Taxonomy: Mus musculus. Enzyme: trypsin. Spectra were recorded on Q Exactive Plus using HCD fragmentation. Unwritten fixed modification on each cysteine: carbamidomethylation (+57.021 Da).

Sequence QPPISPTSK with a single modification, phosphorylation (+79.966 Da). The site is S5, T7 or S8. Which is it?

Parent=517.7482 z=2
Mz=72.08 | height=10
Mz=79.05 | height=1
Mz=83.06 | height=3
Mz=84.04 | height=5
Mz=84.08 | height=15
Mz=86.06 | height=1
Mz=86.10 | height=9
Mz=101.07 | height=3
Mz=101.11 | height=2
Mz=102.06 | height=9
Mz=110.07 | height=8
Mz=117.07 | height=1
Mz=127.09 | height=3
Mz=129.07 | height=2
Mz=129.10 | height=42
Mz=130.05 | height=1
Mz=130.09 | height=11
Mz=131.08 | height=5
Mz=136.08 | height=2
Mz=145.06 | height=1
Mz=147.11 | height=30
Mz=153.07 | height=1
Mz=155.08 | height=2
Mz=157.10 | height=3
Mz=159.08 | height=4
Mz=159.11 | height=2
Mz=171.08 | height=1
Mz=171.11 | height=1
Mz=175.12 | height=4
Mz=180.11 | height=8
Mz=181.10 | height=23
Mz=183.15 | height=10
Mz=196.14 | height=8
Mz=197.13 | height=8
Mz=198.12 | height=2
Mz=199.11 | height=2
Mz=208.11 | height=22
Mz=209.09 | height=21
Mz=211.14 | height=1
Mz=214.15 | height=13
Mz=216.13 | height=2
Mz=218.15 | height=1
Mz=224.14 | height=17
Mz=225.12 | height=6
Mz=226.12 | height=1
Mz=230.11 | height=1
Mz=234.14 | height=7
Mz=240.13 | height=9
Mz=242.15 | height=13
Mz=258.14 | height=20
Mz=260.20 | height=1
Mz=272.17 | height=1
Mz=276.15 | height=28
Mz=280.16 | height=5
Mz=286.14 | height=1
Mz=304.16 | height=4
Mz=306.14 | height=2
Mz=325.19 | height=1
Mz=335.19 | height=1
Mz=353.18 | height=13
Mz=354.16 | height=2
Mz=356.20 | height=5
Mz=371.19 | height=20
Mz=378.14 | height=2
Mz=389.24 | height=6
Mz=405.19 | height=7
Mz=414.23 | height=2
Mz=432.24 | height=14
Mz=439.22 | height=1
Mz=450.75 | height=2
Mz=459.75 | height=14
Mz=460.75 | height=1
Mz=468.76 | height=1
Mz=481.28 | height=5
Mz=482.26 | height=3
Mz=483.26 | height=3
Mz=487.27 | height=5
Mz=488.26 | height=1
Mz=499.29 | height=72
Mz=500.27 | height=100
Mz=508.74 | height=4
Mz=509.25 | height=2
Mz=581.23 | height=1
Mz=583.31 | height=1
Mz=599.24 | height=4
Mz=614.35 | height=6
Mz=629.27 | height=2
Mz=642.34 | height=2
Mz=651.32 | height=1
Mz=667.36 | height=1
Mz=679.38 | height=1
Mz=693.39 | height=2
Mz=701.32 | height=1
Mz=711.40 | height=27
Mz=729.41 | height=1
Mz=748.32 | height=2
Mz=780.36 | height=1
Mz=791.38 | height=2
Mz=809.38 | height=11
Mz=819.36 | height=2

Take y(3) at 335.19 and y(4) at 432.24: this evidence fits S5 and not T7. S5 fits y(2) at 234.14, y(3) at 335.19 and y(4) at 432.24; the alternative, S8, fails to. The modification is placed on S5, which gives QPPIS(ph)PTSK.

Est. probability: 0.99
Ions assigned: Q-NH3 immonium 84.04; K-NH3 immonium 84.08; L/I immonium 86.10; a(1) 101.07; K immonium 101.11; y(1)-H2O 129.10; y(1)-NH3 130.09; y(1) 147.11; a(2) 198.12; b(2)-H2O 208.11; b(2)-NH3 209.09; y(2)-H2O 216.13; b(2) 226.12; y(2) 234.14; internal PTS 286.14; b(3)-NH3 306.14; y(3) 335.19; y(7)-H3PO4++ 356.20; internal PIS(ph) 378.14; y(7)++ 405.19; y(4)-H2O 414.23; y(4) 432.24; parent-H3PO4++ 468.76; parent-H2O++ 508.74; y(5)-H2O 581.23; y(5) 599.24; y(6)-H3PO4 614.35; y(7)-H3PO4 711.40; y(7) 809.38